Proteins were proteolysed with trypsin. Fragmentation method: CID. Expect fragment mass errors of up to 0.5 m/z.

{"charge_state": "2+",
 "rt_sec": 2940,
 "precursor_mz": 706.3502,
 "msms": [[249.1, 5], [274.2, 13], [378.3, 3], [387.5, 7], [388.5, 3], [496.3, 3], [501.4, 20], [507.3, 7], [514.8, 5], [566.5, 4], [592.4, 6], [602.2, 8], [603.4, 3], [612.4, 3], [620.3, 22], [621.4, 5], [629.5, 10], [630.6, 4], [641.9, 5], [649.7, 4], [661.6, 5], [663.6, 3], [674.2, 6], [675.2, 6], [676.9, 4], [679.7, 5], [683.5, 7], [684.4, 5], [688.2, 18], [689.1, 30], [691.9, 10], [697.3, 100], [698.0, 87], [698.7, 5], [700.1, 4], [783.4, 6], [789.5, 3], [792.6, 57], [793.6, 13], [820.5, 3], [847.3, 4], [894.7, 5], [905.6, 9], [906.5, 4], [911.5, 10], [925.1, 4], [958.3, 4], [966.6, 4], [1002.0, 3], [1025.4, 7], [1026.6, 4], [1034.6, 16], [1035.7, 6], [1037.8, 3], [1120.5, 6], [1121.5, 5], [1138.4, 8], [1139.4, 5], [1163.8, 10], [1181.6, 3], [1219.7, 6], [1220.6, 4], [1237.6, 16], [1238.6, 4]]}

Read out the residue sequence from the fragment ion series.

The precursor ion at m/z 706.3502 carries charge 2+, so its neutral mass is 1410.686 Da.

y ladder, starting at 19.018 for water plus a proton, read from the C-terminus:
y2 274.2: +255.2 = perhaps R + V (order unknown)
y3 387.5: +113.3 = L/I
y4 501.4: +113.9 = N
y5 629.5: +128.1 = K/Q
y6 792.6: +163.1 = Y
y7 905.6: +113.0 = L/I
y8 1034.6: +129.0 = E
y9 1163.8: +129.2 = E
Final y -> MH+: 247.9 = perhaps F + T, or M(+15.99) + T (order unknown)

b series, reading in from the N-terminus, initial value a proton (1.007):
b2 249.1: +248.1 = perhaps F + T, or M(+15.99) + T (order unknown)
b3 378.3: +129.2 = E
b4 507.3: +129.0 = E
b5 620.3: +113.0 = L/I
b6 783.4: +163.1 = Y
b7 911.5: +128.1 = K/Q
b8 1025.4: +113.9 = N
b10 1237.6: +212.2 = perhaps D + P, or L/I + V (order unknown)
(MH+ - H2O) less the final b ion: 156.1 = R

From b 1237.6, y 274.2 and the neutral mass: 99.1 = V

Partial sequence: [248.1 Da]EELY(K/Q)NLVR. L = Leu or Ile.

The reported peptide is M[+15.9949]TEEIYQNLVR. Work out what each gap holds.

- M[+15.9949]T: calculated 248.083, observed 248.1
Calculated mass 1410.681 Da; observed 1410.686 Da.

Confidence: 99%
Assignments: b2 (249.1), y2 (274.2), b3 (378.3), y3 (387.5), y4 (501.4), b4 (507.3), b5-H2O (602.2), b5-H2O 13C (603.4), y5-NH3 (612.4), b5 (620.3), b5 13C (621.4), y5 (629.5), y5 13C (630.6), parent-H2O++ (697.3), b6 (783.4), y6 (792.6), y6 13C (793.6), y7 (905.6), y7 13C (906.5), b7 (911.5), b8 (1025.4), b8 13C (1026.6), y8 (1034.6), y8 13C (1035.7), b9-H2O (1120.5), y9 (1163.8), b10-H2O (1219.7), b10 (1237.6), b10 13C (1238.6)